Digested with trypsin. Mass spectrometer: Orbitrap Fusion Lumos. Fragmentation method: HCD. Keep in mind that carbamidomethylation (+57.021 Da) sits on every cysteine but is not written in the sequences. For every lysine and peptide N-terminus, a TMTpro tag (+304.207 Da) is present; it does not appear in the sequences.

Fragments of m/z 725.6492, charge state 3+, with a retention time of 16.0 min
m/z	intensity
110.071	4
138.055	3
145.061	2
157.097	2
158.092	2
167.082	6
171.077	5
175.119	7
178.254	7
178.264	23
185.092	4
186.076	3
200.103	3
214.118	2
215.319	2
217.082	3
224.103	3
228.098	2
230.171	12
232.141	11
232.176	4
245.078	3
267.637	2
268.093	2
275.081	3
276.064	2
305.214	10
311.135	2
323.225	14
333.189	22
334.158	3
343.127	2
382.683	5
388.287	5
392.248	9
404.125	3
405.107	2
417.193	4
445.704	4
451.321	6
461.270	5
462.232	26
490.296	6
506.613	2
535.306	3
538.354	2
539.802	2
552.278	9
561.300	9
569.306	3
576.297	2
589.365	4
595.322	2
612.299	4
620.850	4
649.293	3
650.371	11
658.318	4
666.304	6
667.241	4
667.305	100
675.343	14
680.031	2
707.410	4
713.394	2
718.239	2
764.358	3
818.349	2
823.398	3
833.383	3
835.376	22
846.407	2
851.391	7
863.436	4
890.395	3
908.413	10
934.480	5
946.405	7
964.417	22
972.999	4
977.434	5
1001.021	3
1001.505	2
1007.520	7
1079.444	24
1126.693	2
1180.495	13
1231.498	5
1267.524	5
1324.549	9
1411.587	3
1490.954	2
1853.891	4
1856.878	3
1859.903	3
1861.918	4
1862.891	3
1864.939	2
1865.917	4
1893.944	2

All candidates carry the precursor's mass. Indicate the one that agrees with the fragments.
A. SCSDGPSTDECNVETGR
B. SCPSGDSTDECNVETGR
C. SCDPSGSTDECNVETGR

C; SCDPSGSTDECNVETGR. The b and y ion matches total 14 for A, 14 for B and 19 for C.

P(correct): 0.99
Assignments: 175.119 (y1 +R) | 232.141 (y2 +G) | 333.189 (y3 +T) | 462.232 (y4 +E) | 561.300 (y5 +V) | 675.343 (y6 +N) | 835.376 (y7 +C) | 964.417 (y8 +E) | 1079.444 (y9 +D) | 1180.495 (y10 +T) | 1267.524 (y11 +S) | 1324.549 (y12 +G) | 1411.587 (y13 +S) | 392.248 (b1 +S) | 552.278 (b2 +C) | 667.305 (b3 +D) | 764.358 (b4 +P) | 851.391 (b5 +S) | 908.413 (b6 +G) | 158.092 (y1-17) | 658.318 (y6-17) | 818.349 (y7-17) | 946.405 (y8-18) | 649.293 (b3-18) | 833.383 (b5-18) | 890.395 (b6-18) | 977.434 (b7-18) | 823.398 (a5) | 145.061 (internal-SG) | 157.097 (internal-PS-28) | 167.082 (internal-PS-18) | 185.092 (internal-PS) | 214.118 (internal-NV) | 217.082 (internal-TD) | 245.078 (internal-DE) | 275.081 (internal-CN) | 276.064 (internal-CD) | 404.125 (internal-ECN) | 405.107 (internal-DEC) | 305.214 (tag ion)